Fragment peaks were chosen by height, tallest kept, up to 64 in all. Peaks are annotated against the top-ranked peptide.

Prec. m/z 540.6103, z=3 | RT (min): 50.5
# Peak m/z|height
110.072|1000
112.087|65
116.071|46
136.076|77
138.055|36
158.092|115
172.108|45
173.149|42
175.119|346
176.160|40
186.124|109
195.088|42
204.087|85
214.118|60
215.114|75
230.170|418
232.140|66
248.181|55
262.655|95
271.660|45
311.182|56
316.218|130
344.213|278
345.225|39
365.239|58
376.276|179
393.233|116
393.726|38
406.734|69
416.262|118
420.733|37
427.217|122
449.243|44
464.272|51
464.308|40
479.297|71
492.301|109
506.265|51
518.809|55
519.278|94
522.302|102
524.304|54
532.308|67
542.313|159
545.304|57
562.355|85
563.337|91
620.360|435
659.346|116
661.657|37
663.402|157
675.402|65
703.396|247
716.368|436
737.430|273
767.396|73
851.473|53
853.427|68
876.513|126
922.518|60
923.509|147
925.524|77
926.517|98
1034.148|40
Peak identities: imm(H) (110.072), imm(R-NH3) (112.087), imm(Y) (136.076), y(1)-NH3 (158.092), y(1) (175.119), internal-HG (195.088), y(2)-NH3 (215.114), tag ion (230.170), y(2) (232.140), y(3) (345.225), a(1) (365.239), b(1) (393.233), y(4) (416.262), y(8)++ (427.217), a(2) (464.308), b(2) (492.301), p-CH4SO+++ (519.278), y(5) (545.304), b(3) (563.337), b(4) (620.360), y(6) (659.346), b(5)-CH4SO (703.396), y(7) (716.368), b(5) (767.396), y(8) (853.427)
Sequences that fit:
1. (tmt)-YVAGM(ox)HGNEALGR - 0.99
Molecular formula: C66[13C]4H111N20[15N]O21S; Calculated monoisotopic mass: 1618.8089 Da; Precursor error: +0.1 ppm; Matched intensity: 57%; Cleavages seen: 12 of 12; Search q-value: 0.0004; Protein: Probable carboxypeptidase X1 (Cpxm1, Q9Z100); Taxon: Mus musculus

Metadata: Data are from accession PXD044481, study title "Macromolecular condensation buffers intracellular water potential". organism=Mus musculus. The peptides come from proteins digested with trypsin. Peptides were fragmented with HCD and the spectra were recorded on Q Exactive.